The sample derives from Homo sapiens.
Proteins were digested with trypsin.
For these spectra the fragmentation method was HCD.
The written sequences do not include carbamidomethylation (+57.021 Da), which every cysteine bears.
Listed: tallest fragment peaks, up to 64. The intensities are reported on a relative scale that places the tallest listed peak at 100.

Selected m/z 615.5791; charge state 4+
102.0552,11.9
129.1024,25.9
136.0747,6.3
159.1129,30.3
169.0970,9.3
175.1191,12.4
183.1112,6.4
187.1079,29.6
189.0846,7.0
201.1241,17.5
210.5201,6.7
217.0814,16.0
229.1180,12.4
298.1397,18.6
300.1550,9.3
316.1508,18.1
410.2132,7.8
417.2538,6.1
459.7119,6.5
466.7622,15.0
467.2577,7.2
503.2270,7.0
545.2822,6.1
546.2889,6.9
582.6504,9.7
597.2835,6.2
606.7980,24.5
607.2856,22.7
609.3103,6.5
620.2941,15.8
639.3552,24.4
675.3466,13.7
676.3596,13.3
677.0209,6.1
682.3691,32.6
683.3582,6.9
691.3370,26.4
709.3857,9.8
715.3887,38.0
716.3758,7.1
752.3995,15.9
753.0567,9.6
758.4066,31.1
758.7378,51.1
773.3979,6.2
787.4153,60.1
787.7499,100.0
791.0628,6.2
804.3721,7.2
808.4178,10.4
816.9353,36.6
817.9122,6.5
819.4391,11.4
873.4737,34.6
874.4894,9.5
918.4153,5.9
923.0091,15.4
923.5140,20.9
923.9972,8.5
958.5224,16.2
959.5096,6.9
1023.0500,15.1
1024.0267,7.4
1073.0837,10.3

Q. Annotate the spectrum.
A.
175.12  y1 +R
620.29  y5
691.34  y6 +A
819.44  y7 +K
466.76  y8++ +L
709.39  y12++
816.94  y14++ +SQ
873.47  y15++ +L
582.65  y15+++
923.01  y16++ +V
958.52  y17++ +A
639.36  y17+++
1023.05  y18++ +E
682.37  y18+++
715.39  y19+++ +V
758.41  y20+++ +E
787.42  y21+++ +S
187.11  b2 +VS
316.15  b3 +E
808.42  y14-NH3++
169.10  b2-H2O
298.14  b3-H2O
597.28  b6-H2O
159.11  a2
183.11  int LS-H2O
201.12  int LS
217.08  int SE
229.12  int EV
300.16  int VEA
102.06  imm(E)
758.74  y20+++ M+1
787.75  y21+++ M+1
923.51  y16++ M+1

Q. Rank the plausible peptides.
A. VSEVEAVLSQKEVELKASETQR (99%)

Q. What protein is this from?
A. Citron Rho-interacting kinase (CIT, O14578), residues 479 to 500.

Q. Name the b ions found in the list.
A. b2 and b3.